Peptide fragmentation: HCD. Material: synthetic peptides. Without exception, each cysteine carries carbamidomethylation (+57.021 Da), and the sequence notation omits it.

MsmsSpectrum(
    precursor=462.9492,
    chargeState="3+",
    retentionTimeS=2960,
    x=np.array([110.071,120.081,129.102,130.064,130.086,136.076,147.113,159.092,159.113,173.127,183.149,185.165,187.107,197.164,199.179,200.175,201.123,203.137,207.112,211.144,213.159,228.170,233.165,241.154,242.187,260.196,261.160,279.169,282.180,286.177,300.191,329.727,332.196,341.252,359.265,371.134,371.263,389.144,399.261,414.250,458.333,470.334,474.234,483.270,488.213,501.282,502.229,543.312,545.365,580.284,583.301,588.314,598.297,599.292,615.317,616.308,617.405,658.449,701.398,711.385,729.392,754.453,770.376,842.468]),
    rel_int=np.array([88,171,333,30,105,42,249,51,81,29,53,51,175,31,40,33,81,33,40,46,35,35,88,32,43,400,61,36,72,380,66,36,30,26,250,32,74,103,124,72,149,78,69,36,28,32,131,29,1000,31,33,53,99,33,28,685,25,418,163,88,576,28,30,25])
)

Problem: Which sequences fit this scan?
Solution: KVWSDIISVVIK 99%

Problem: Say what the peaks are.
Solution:
129.10  y1-H2O
130.09  y1-NH3
147.11  y1
159.09  imm W
159.11  internal SV-CO
173.13  internal IS-CO
185.17  internal VI-CO
187.11  internal SV
200.18  a2
201.12  internal IS
211.14  b2-NH3
213.16  internal VI
228.17  b2
242.19  y2-H2O
260.20  y2
282.18  internal ISV-H2O
286.18  internal SVV
300.19  internal ISV
329.73  y6++
341.25  y3-H2O
359.27  y3
371.13  internal WSD-H2O
389.14  internal WSD
399.26  internal ISVV
414.25  b3
458.33  y4
483.27  b4-H2O
488.21  internal VWSD
501.28  b4
502.23  internal WSDI
545.37  y5
588.31  a5
598.30  b5-H2O
616.31  b5
658.45  y6
701.40  a6
711.39  b6-H2O
729.39  b6
842.47  b7